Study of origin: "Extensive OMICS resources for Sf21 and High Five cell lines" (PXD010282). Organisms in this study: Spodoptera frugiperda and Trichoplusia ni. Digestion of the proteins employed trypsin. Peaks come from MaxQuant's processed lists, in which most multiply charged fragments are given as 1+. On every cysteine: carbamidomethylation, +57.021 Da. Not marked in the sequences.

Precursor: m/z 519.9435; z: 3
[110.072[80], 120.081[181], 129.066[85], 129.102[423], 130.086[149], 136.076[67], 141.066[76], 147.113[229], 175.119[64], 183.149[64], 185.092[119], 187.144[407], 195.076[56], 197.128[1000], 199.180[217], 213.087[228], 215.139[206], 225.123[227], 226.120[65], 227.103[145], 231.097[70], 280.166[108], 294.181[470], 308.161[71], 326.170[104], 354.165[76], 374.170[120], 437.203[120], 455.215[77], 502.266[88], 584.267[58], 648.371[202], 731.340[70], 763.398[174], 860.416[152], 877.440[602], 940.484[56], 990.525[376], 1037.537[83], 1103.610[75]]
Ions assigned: 147.113 y1 +K; 294.181 y2 +F; 648.371 y5 +KPE; 763.398 y6 +D; 877.440 y7 +N; 990.525 y8 +I; 1103.610 y9 +L; 354.165 b3 +ELE[Dehydrated]; 455.215 b4 +T; 129.102 y1-H2O; 130.086 y1-NH3; 502.266 y4-H2O; 860.416 y7-NH3; 225.123 b2-H2O; 437.203 b4-H2O; 215.139 a2; 326.170 a3; 185.092 internal E[Dehydrated]T-CO; 195.076 internal E[Dehydrated]T-H2O; 213.087 internal E[Dehydrated]T; 227.103 internal PE; 374.170 internal PEF; 120.081 imm F
Likeliest peptide: ELE[Dehydrated]TLINDKPEFK
Estimated confidence: very low, 35%
Close rivals: ELET[Dehydrated]LINDKPEFK (very low, 30%); E[Dehydrated]LETLINDKPEFK (very low, 25%)
These differ only in where the modification sits.
Precursor neutral mass: 1556.809 Da